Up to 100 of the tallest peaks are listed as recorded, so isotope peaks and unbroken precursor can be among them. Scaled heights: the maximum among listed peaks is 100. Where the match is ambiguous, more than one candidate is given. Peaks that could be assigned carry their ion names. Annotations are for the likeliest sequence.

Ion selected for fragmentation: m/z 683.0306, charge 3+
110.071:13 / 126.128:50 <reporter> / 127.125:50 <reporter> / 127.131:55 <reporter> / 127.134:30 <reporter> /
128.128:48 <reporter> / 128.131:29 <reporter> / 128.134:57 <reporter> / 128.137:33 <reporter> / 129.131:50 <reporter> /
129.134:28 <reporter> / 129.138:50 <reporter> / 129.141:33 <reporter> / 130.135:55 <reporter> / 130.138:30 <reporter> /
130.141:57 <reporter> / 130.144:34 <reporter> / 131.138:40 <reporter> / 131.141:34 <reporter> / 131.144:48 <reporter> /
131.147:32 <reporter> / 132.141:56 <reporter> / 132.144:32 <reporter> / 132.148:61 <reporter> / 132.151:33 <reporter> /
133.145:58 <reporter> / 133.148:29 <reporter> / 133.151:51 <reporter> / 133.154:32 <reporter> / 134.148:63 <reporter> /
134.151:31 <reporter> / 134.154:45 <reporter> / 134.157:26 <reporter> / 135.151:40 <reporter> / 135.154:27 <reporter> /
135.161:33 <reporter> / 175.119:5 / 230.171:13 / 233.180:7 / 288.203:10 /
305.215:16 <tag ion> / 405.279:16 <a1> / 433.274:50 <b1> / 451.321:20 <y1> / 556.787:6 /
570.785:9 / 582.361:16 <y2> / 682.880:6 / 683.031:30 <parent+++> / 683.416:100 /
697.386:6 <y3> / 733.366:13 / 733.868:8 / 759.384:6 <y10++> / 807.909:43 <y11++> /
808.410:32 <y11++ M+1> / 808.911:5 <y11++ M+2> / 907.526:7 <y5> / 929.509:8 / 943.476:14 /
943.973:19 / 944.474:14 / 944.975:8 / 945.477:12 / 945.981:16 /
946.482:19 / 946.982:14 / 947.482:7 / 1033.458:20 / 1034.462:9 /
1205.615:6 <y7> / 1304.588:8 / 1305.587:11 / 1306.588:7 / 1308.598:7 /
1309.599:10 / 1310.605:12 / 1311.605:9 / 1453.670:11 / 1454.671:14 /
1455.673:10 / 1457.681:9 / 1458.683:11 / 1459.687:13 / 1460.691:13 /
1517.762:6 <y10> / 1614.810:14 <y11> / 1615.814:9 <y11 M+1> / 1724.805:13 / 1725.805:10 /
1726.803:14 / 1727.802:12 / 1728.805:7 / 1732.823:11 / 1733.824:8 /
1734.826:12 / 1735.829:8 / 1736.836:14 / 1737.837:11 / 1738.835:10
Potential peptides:
1) [TMTpro]-QPPSQFEPLDMK[TMTpro] with a sodium ion in place of a proton (+21.982 Da); the site is not settled	fairly high, 90%
Precursor neutral mass: 2046.070 Da

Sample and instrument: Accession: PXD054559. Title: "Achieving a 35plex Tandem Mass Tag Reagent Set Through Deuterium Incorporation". Sample organism: Homo sapiens. The proteins had been digested by trypsin. Fragmentation | HCD.